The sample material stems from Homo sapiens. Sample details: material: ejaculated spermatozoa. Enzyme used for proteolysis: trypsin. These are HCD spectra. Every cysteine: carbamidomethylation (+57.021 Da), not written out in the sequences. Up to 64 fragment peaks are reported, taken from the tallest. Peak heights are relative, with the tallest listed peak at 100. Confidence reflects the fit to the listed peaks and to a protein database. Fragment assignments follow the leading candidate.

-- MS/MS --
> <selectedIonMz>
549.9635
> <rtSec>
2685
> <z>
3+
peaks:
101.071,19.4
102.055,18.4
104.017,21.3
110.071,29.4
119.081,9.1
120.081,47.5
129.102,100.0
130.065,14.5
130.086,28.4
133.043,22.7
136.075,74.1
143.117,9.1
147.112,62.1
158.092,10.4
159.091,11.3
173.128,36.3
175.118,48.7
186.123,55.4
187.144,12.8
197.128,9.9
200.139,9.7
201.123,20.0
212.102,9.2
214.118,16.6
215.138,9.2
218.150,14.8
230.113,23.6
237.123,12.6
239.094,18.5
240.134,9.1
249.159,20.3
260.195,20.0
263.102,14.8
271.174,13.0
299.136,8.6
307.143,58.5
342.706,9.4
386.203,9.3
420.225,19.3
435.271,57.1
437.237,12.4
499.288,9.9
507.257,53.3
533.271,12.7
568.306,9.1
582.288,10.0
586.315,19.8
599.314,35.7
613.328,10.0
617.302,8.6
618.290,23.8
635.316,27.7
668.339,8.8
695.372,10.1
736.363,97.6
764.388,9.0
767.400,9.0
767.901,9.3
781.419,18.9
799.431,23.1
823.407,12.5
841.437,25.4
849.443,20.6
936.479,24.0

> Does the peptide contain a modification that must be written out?
None to report.

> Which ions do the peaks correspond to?
| m/z | ion |
|---|---|
| 147.112 | y1 |
| 307.143 | y2 |
| 420.225 | y3 |
| 507.257 | y4 |
| 635.316 | y5 |
| 736.363 | y6 |
| 849.443 | y7 |
| 936.479 | y8 |
| 214.118 | b2 |
| 599.314 | b5 |
| 799.431 | b7 |
| 129.102 | y1-H2O |
| 130.086 | y1-NH3 |
| 617.302 | y5-H2O |
| 618.290 | y5-NH3 |
| 582.288 | b5-NH3 |
| 695.372 | b6-NH3 |
| 781.419 | b7-H2O |
| 186.123 | a2 |
| 386.203 | int(KQE) |
| 499.288 | int(KQEL) |
| 101.071 | Q immonium |
| 102.055 | E immonium |
| 133.043 | C(cam) immonium |

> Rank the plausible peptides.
{"NVKQELSITQSLCK": "very strong"}

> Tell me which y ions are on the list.
y1, y2, y3, y4, y5, y6, y7 and y8.